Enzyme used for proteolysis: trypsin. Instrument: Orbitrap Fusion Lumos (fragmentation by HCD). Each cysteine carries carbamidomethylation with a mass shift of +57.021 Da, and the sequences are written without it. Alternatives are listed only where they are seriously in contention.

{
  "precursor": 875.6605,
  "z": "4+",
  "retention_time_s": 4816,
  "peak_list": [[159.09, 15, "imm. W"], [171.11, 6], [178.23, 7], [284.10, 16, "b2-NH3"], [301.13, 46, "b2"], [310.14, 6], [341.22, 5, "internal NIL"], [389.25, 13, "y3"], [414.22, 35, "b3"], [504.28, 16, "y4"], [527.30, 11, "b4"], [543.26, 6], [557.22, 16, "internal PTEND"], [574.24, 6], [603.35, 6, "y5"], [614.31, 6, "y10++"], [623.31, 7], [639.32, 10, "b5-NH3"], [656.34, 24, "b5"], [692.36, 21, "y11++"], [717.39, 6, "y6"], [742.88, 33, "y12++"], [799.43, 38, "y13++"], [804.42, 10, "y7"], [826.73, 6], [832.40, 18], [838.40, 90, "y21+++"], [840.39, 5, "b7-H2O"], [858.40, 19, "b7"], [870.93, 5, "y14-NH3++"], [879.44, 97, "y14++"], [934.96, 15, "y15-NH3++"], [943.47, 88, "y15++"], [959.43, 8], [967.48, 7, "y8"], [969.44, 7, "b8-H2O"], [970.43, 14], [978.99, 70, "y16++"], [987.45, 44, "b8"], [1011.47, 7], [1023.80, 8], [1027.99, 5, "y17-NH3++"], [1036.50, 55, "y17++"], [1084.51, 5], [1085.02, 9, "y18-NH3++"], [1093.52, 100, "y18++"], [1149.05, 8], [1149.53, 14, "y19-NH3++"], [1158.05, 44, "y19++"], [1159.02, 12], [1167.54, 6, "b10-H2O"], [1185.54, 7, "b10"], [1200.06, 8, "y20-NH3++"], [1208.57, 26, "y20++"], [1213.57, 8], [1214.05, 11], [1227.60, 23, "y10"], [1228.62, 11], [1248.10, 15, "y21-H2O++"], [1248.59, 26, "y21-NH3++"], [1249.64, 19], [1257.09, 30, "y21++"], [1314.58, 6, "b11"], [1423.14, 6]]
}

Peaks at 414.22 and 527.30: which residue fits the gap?
The peaks are 113.08 apart, matching leucine or isoleucine (L/I) with residue mass 113.08.

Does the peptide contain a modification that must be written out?
The answer is no.

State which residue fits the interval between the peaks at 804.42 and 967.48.
Gap of 163.06 observed, consistent with residue mass 163.06 for tyrosine (Y).

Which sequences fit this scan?
WNILESDEPTENDAQCLTRPYYSNVDITR, probability 0.99

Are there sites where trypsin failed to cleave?
None were missed.

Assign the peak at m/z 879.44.
The signal at m/z 879.44 is annotated y14++: the last 14 residues (CLTRPYYSNVDITR), charge 2+.

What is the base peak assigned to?
m/z 1093.52 is due to y18++, that is, the last 18 residues (NDAQCLTRPYYSNVDITR), charge 2+.

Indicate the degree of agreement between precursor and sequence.
By calculation the m/z is 875.6572, which means an error of +3.7 ppm.